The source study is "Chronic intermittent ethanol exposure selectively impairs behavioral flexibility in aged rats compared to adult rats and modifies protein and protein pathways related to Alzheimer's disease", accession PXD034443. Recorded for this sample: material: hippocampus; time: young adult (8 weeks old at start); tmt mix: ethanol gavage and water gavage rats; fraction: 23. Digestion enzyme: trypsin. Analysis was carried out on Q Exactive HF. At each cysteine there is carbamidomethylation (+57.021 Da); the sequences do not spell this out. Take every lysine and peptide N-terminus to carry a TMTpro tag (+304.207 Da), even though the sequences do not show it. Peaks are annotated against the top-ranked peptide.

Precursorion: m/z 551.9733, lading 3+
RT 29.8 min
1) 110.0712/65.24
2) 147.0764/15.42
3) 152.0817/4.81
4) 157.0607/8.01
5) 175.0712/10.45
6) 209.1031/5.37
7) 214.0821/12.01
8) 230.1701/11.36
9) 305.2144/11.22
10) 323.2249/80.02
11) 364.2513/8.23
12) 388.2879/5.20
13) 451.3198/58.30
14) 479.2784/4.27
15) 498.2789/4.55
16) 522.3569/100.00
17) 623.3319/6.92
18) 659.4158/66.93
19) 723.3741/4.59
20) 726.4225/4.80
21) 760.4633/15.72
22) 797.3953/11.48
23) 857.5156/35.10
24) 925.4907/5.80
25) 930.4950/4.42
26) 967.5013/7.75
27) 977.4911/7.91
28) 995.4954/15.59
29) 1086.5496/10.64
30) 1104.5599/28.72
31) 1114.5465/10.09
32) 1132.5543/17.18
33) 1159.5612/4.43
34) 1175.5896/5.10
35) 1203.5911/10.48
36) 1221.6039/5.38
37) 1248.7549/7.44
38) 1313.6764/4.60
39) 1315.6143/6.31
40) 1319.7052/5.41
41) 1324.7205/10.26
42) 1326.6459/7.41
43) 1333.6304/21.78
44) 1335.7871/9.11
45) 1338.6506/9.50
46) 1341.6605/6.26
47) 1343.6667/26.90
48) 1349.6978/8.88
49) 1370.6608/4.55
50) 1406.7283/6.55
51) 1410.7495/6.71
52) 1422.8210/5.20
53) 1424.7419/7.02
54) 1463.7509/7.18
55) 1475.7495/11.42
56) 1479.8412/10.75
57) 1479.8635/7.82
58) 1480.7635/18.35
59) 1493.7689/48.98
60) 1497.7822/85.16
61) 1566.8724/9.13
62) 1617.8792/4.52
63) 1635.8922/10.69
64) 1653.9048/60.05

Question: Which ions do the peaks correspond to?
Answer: 451.3198 is y1 +K; 522.3569 is y2 +A; 659.4158 is y3 +H; 760.4633 is y4 +T; 857.5156 is y5 +P; 479.2784 is b2 +SS; 623.3319 is b4 +GS; 797.3953 is b6 +SS; 995.4954 is b8 +PT; 1132.5543 is b9 +H; 1203.5911 is b10 +A; 977.4911 is b8-H2O; 1114.5465 is b9-H2O; 364.2513 is a1; 967.5013 is a8; 1104.5599 is a9; 1175.5896 is a10; 1653.9048 is precursor; 110.0712 is imm. H; 305.2144 is tag ion

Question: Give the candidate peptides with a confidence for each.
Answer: {"SSGSSSPTHAK": "99%"}

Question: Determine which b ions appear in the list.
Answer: b2, b4, b6, b8, b9 and b10.

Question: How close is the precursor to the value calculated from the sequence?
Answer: That is an error of +0.1 ppm, since the calculated m/z is 551.9732.

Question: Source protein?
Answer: Claudin-11 (Cldn11, Q99P82), residues 193 to 203.